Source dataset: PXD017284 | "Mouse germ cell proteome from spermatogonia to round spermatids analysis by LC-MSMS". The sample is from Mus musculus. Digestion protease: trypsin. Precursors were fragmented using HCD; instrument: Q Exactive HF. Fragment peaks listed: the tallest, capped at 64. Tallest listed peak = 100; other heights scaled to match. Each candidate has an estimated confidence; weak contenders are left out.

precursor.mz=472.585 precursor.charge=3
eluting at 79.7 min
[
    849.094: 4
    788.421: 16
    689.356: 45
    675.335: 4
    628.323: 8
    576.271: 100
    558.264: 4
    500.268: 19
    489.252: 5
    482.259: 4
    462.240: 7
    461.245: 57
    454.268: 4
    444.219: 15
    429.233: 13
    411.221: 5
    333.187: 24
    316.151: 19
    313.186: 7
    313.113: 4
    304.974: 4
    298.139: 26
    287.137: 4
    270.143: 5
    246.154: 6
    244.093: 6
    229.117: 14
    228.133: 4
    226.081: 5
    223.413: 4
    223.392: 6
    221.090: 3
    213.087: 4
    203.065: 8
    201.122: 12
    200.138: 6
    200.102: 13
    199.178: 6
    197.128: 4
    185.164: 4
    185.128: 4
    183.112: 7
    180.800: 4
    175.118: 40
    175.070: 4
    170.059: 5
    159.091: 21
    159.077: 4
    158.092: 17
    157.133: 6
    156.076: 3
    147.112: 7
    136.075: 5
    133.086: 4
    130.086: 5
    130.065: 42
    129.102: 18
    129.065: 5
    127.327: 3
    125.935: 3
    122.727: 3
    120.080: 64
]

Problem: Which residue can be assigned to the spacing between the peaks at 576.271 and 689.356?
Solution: Between the peaks lies a gap of 113.085, matching leucine or isoleucine (L/I), for which the residue mass is 113.084.

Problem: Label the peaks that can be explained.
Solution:
m/z 147.112: y1 +K
m/z 333.187: y2 +W
m/z 576.271: y4 +EN
m/z 689.356: y5 +L
m/z 788.421: y6 +V
m/z 313.186: b4
m/z 628.323: b7 +EVS
m/z 129.102: y1-H2O
m/z 130.086: y1-NH3
m/z 558.264: y4-H2O
m/z 429.233: y7-H2O^2
m/z 159.091: immonium W

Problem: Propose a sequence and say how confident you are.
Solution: AVAAEVSVLENWK, 98%

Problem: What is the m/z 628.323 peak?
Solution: m/z 628.323 is due to b7, that is, the first 7 residues (AVAAEVS), charge 1+.